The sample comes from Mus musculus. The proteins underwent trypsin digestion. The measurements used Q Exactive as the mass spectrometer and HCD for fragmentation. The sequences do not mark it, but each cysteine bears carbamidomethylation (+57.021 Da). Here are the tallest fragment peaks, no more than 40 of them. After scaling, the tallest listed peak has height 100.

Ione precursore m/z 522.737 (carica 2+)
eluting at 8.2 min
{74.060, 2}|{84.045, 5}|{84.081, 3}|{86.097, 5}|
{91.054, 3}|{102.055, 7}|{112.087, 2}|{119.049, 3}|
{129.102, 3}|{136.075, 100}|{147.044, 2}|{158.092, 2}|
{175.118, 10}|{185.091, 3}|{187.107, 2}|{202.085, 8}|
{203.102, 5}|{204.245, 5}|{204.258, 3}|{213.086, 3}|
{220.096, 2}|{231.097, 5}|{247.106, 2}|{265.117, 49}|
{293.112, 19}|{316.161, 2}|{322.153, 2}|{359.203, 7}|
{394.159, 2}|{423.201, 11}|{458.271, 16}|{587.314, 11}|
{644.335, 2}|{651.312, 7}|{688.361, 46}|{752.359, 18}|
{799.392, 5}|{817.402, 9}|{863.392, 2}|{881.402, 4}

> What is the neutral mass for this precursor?
1043.459 Da, found by subtracting 1.00728 from the m/z and multiplying the difference by 2.

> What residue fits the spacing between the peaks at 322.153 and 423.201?
Observed difference: 101.048. Matching residue: threonine (T). Residue mass: 101.048.

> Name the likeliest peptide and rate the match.
YETEVTM[Oxidation]R
Match confidence: very strong

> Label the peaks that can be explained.
74.060 is Imm-T, 84.045 is Imm-E-H2O, 102.055 is Imm-E, 112.087 is Imm-R-NH3, 136.075 is Imm-Y, 158.092 is y1-NH3, 175.118 is y1, 203.102 is ET-CO internal, 213.086 is ET-H2O internal, 231.097 is ET internal, 265.117 is a2, 293.112 is b2, 322.153 is y2, 359.203 is y3-CH4SO, 394.159 is b3, 423.201 is y3, 458.271 is y4-CH4SO, 587.314 is y5-CH4SO, 651.312 is y5, 688.361 is y6-CH4SO, 752.359 is y6, 817.402 is y7-CH4SO, 863.392 is y7-H2O, 881.402 is y7

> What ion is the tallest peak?
The ion observed at m/z 136.075 is Imm-Y. It represents the immonium ion of tyrosine.